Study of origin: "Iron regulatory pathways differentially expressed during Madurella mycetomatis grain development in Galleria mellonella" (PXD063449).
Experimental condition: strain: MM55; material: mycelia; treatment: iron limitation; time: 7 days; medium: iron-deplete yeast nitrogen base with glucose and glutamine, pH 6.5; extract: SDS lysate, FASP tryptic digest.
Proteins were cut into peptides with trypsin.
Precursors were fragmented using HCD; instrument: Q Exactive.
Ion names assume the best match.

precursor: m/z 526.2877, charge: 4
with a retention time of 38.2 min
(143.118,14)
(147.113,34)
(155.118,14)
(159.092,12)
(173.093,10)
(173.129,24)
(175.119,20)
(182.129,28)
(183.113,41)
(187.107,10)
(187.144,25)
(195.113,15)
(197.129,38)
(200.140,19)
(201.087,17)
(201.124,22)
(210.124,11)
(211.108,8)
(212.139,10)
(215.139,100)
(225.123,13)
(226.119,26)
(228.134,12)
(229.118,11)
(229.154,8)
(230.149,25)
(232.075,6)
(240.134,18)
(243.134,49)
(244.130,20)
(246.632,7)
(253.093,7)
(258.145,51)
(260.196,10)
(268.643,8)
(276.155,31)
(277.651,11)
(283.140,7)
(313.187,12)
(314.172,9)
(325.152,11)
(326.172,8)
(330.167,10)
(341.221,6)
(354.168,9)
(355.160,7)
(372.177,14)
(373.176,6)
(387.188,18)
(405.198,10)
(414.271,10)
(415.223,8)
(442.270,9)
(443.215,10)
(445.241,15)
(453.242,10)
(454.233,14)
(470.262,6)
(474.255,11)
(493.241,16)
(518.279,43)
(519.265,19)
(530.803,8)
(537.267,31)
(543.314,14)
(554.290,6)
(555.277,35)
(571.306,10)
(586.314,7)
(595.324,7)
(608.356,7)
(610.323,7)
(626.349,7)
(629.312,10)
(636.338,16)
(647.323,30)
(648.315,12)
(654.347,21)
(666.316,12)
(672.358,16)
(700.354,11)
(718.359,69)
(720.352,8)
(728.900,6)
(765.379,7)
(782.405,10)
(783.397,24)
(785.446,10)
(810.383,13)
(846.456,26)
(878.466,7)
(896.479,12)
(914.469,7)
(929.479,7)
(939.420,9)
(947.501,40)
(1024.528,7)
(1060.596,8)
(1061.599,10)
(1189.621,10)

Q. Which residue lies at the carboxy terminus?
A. Lysine, i.e. K.

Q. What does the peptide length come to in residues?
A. Peptide length = 18 residues.

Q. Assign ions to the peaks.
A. 147.113 (y1) | 276.155 (y2) | 405.198 (y3) | 518.279 (y4) | 647.323 (y5) | 718.359 (y6) | 846.456 (y7) | 947.501 (y8) | 474.255 (y8^2+) | 1060.596 (y9) | 530.803 (y9^2+) | 1189.621 (y10) | 595.324 (y10^2+) | 228.134 (b2) | 258.145 (y2-H2O) | 387.188 (y3-H2O) | 629.312 (y5-H2O) | 700.354 (y6-H2O) | 415.223 (y7-NH3^2+) | 929.479 (y8-H2O) | 586.314 (y10-H2O^2+) | 210.124 (b2-H2O) | 211.108 (b2-NH3) | 325.152 (b3-H2O) | 453.242 (b4-H2O) | 454.233 (b4-NH3) | 554.290 (b5-H2O) | 555.277 (b5-NH3) | 277.651 (b5-H2O^2+) | 654.347 (b6-NH3) | 782.405 (b7-H2O) | 783.397 (b7-NH3) | 896.479 (b8-NH3) | 1024.528 (b9-H2O) | 200.140 (a2) | 314.172 (internal AEL) | 330.167 (internal TVE) | 354.168 (internal EIE-H2O) | 372.177 (internal EIE) | 414.271 (internal ITKA) | 443.215 (internal AELE) | 1061.599 (y9 iso1)

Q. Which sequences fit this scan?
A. QVDKTVEIEITKAELEEK 99%

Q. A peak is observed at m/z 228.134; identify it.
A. Assignment for m/z 228.134: b2, i.e. the first 2 residues (QV), charge 1+.

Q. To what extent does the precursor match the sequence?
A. Referenced to the computed m/z of 526.2861, the error is +3.0 ppm.

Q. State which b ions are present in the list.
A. b2.

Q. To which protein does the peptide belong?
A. Septin spn4 (MMYC01_207861, A0A175VQ88), residues 69 to 86.